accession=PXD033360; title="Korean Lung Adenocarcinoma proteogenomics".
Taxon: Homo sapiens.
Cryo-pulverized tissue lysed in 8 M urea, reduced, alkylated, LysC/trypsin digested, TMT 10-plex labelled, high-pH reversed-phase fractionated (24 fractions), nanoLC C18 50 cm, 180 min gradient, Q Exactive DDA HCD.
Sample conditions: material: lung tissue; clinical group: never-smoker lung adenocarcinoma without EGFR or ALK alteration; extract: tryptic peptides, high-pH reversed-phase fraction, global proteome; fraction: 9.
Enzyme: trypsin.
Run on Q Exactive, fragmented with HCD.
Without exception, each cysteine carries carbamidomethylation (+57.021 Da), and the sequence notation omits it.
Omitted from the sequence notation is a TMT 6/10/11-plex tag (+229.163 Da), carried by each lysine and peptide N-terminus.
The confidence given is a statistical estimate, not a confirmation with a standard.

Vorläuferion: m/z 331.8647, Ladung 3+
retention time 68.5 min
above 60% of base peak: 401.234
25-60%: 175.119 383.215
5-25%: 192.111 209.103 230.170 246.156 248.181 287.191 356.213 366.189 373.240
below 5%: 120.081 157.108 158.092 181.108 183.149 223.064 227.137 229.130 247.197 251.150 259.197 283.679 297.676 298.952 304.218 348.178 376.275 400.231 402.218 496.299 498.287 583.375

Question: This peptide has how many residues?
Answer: Peptide length = 7 residues.

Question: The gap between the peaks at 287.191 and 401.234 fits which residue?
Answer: That is a gap of 114.043, so it matches asparagine (N) (residue mass 114.043).

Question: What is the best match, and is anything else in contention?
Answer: GNPIHAR
Certainty: 0.99
Lower-ranked matches: -

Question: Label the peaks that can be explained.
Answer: 157.108 -> y1-H2O; 158.092 -> y1-NH3; 175.119 -> y1; 181.108 -> HA-CO internal; 192.111 -> y3^2+; 209.103 -> HA internal; 229.130 -> y2-NH3; 230.170 -> intact tag; 246.156 -> y2; 251.150 -> IH internal; 259.197 -> a1; 287.191 -> b1; 366.189 -> y3-NH3; 373.240 -> a2; 383.215 -> y3; 401.234 -> b2; 496.299 -> y4; 498.287 -> b3